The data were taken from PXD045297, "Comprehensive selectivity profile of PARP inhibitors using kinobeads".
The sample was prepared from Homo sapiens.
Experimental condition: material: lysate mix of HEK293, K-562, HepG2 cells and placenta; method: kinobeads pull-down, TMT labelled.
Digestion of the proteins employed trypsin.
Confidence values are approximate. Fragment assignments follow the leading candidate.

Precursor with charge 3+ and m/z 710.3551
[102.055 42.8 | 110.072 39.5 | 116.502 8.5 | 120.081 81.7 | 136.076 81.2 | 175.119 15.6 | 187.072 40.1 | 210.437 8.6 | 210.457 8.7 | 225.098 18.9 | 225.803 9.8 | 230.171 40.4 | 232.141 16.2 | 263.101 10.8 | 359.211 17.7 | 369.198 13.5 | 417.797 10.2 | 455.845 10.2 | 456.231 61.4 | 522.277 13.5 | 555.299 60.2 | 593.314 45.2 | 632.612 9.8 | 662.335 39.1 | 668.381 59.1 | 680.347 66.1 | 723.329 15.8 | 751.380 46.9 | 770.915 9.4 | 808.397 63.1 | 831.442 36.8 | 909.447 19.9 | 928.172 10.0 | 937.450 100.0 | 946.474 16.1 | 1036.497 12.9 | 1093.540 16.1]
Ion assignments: {"175.12": "y1", "232.14": "y2", "369.20": "y3", "456.23": "y4", "555.30": "y5", "668.38": "y6", "831.44": "y7", "946.47": "y8", "1093.54": "y9", "359.21": "b1", "522.28": "b2", "593.31": "b3", "680.35": "b4", "751.38": "b5", "808.40": "b6", "937.45": "b7", "662.34": "b4-18", "909.45": "a7", "187.07": "int. GE", "225.10": "int. SH", "263.10": "int. FD", "102.06": "E immonium", "110.07": "H immonium", "120.08": "F immonium", "136.08": "Y immonium", "230.17": "tag ion"}
Assignment: (+229.16)-EYASAGEVFDYLVSHGR - secure
Modifications: a TMT 6/10/11-plex tag on the N-terminus
Intensity explained: 90%
Cleavages seen: 16 of 16
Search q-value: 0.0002
From protein: MAP/microtubule affinity-regulating kinase 4 (MARK4, Q96L34)
Species: Homo sapiens
Neutral mass: 2128.043 Da
Order not fixed by the main ion series: none